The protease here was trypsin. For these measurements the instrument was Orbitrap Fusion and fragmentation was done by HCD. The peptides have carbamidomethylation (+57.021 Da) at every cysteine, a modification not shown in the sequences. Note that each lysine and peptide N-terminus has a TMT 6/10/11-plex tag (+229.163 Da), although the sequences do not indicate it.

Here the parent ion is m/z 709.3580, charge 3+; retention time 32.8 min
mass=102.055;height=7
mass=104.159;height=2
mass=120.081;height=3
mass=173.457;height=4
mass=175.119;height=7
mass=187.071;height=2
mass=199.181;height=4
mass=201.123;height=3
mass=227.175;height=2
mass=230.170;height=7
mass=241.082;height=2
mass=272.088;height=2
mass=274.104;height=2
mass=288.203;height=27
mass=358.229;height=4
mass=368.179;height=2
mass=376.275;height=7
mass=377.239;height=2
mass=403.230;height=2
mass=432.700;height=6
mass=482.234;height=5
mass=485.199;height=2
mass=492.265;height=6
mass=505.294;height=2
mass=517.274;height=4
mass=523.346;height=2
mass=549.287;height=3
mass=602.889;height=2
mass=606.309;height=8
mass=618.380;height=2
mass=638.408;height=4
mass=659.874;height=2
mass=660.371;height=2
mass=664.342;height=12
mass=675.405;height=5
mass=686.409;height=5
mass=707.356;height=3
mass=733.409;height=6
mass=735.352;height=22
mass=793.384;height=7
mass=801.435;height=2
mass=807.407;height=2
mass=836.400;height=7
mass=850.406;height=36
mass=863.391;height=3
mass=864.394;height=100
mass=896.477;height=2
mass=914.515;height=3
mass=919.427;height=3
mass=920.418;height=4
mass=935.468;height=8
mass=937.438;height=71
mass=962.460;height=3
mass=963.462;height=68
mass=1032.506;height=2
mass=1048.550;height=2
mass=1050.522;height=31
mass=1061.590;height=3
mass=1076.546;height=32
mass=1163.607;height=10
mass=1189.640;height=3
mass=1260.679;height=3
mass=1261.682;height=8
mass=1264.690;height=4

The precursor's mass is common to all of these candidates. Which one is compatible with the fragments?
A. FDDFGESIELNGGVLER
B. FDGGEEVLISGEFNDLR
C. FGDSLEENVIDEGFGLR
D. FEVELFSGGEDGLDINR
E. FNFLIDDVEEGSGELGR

FDGGEEVLISGEFNDLR, listed as B.

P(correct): 99%
Marked peaks:
* 175.119 = y1 +R
* 288.203 = y2 +L
* 403.230 = y3 +D
* 517.274 = y4 +N
* 664.342 = y5 +F
* 793.384 = y6 +E
* 850.406 = y7 +G
* 937.438 = y8 +S
* 1050.522 = y9 +I
* 1163.607 = y10 +L
* 377.239 = b1 +F
* 492.265 = b2 +D
* 549.287 = b3 +G
* 606.309 = b4 +G
* 735.352 = b5 +E
* 864.394 = b6 +E
* 963.462 = b7 +V
* 1076.546 = b8 +L
* 1189.640 = b9 +I
* 919.427 = y8-H2O
* 920.418 = y8-NH3
* 1032.506 = y9-H2O
* 707.356 = a5
* 836.400 = a6
* 935.468 = a7
* 1048.550 = a8
* 187.071 = internal-GE
* 199.181 = internal-LI-CO
* 201.123 = internal-IS
* 227.175 = internal-LI
* 274.104 = internal-SGE
* 102.055 = immonium E
* 120.081 = immonium F
* 230.170 = tag ion
Looks chimeric with: QFLDYFK [z=2] - y1 376.275, b2 505.294, y2 523.346, b3 618.380, y3 686.409, b4 733.409, y4 801.435, b5 896.477, y5 914.515, y6 1061.590